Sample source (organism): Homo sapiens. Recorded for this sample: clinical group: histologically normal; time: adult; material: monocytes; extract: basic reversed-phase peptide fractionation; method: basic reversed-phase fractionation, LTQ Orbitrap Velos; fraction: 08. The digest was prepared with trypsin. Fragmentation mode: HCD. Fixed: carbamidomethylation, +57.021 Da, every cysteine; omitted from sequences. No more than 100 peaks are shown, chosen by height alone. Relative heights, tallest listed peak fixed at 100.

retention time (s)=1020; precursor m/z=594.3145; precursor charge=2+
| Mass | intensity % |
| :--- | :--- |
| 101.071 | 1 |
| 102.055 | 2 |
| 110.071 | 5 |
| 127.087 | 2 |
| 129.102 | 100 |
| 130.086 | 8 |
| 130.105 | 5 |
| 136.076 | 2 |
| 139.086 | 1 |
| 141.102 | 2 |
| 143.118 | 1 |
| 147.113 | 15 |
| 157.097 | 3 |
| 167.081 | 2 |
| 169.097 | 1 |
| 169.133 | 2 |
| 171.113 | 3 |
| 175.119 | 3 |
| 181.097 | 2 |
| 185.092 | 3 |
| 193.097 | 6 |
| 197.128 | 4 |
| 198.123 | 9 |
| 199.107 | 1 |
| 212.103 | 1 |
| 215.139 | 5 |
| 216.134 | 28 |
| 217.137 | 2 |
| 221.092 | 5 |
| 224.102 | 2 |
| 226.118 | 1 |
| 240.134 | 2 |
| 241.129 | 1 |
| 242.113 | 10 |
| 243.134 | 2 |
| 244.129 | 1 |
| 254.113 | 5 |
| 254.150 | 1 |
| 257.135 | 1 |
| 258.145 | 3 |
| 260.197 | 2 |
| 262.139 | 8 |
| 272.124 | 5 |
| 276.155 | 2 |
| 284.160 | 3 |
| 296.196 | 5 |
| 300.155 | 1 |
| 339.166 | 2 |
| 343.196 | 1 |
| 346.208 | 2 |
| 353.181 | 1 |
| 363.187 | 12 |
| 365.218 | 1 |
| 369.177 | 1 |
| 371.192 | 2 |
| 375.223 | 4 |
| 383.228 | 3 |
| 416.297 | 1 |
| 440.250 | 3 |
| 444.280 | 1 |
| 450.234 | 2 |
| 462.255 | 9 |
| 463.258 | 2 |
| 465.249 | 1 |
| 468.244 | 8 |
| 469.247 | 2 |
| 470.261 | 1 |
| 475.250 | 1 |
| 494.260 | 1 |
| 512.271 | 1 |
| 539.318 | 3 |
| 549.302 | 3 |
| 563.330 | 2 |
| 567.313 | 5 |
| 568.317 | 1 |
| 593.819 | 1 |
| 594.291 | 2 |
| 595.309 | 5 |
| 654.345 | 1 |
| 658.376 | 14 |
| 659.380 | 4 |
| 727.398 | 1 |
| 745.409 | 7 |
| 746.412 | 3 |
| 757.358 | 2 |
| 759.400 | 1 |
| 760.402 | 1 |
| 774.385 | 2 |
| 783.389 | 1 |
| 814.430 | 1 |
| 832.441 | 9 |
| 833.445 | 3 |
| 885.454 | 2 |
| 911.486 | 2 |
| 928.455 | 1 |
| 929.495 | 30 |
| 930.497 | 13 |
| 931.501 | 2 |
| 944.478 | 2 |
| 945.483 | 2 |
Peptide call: [Carbamyl]-SKPSSPVVSEK
Assignment confidence: firm, 99%
Runners-up: none
Modified residues: carbamylation on the N-terminus
Chemical formula: C50H86N14O19
Monoisotopic mass: 1186.6194 Da
Precursor error: -4.1 ppm
Share of listed intensity explained: 64%
Bonds covered: 8 of 10
Organism: Homo sapiens
Measured neutral mass: 1186.614 Da
Interpreted peaks: 102.055 imm(E) | 129.102 y1-H2O | 130.086 y1-NH3 | 130.105 y1-H2O M+1 | 147.113 y1 | 241.129 b2-H2O | 242.113 b2-NH3 | 254.113 PSS-H2O internal | 258.145 y2-H2O | 272.124 PSS internal | 276.155 y2 | 284.160 SPV internal | 296.196 PVV internal | 339.166 b3-NH3 | 363.187 y3 | 369.177 PSSP internal | 371.192 SSPV internal | 383.228 SPVV internal | 462.255 y4 | 463.258 y4 M+1 | 465.249 y9++ | 468.244 PSSPV internal | 469.247 PSSPV internal M+1 | 512.271 PVVSE internal | 567.313 PSSPVV internal | 568.317 PSSPVV internal M+1 | 658.376 y6 | 659.380 y6 M+1 | 727.398 y7-H2O | 745.409 y7 | 746.412 y7 M+1 | 814.430 y8-H2O | 832.441 y8 | 833.445 y8 M+1 | 911.486 y9-H2O | 929.495 y9 | 930.497 y9 M+1 | 931.501 y9 M+2